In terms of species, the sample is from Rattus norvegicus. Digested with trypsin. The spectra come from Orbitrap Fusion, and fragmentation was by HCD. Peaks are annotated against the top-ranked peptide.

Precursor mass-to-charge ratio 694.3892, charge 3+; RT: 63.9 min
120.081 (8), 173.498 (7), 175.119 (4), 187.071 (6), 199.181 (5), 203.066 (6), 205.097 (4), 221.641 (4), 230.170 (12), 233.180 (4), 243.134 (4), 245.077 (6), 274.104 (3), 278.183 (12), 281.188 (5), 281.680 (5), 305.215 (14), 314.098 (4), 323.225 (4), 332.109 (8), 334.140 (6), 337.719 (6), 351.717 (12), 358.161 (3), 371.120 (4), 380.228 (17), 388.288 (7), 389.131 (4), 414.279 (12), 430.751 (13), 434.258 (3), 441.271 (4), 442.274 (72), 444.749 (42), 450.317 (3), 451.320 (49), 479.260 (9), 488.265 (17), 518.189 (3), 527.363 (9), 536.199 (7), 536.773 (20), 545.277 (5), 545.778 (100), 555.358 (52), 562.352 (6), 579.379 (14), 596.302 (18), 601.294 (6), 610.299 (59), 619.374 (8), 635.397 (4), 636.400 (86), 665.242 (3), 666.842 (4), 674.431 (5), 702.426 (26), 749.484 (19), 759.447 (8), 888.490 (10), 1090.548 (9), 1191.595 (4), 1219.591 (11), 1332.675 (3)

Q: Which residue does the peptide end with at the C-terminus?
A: The residue is lysine (K).

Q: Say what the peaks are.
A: b7^2 (545.778), y3 (636.400), b1 (442.274), b8^2 (610.299), b2 (555.358), y1 (451.320), b5^2 (444.749), b3 (702.426), b7-18^2 (536.773), y4 (749.484), b6^2 (488.265), b4^2 (380.228), y2 (579.379), tag ion (305.215), b2^2 (278.183), b3^2 (351.717), a1 (414.279), b8 (1219.591), b5 (888.490), b7 (1090.548), a2 (527.363), b6-18^2 (479.260), ESD internal (332.109), y3-17 (619.374), b4 (759.447), F immonium (120.081), b8-18^2 (601.294), FGE internal (334.140), DE internal (245.077), SD internal (203.066), y2-17 (562.352), GE internal (187.071), y2-17^2 (281.680), a3 (674.431), GESD internal (389.131), b1^2 (221.641), ESD-18 internal (314.098), EL internal (243.134), a8 (1191.595), b9^2 (666.842), FG internal (205.097), GES internal (274.104), b9 (1332.675), DEL internal (358.161)

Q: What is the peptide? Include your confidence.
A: (tmtpro)-HIFGESDELIGQK(tmtpro) 0.99